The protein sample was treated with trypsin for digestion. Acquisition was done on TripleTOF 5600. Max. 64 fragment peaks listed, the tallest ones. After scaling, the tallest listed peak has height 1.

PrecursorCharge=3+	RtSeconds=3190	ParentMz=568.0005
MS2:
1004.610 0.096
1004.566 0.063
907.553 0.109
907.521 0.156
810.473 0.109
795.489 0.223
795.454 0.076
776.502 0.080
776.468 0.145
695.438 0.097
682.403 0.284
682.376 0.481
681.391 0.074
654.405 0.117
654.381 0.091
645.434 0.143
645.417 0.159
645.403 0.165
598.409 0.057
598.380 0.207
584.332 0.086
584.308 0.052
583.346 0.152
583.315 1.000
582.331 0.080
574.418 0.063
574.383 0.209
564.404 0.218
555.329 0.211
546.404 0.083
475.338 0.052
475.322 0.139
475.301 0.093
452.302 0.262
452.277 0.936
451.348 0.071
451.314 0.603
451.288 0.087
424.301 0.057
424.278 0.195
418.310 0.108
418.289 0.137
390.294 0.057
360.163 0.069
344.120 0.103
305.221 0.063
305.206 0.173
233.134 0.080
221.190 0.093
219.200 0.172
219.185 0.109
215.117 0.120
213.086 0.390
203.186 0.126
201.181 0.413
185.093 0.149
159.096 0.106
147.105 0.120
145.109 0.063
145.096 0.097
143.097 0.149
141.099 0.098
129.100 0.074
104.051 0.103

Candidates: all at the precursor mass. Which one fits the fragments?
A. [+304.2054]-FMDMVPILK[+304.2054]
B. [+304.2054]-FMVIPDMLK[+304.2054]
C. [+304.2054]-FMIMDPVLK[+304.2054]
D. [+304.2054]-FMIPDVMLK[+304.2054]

Choice B ([+304.2054]-FMVIPDMLK[+304.2054]). Tally of matched b and y ions: 4 for A, 9 for B, 4 for C and 5 for D.

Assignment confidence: 99%
Matched peaks: 451.314 is y1 +K[+304.2054] | 564.404 is y2 +L | 695.438 is y3 +M | 810.473 is y4 +D | 907.521 is y5 +P | 452.277 is b1 +[+304.2054]-F | 583.315 is b2 +M | 682.403 is b3 +V | 795.489 is b4 +I | 424.278 is a1 | 555.329 is a2 | 654.405 is a3 | 104.051 is imm. M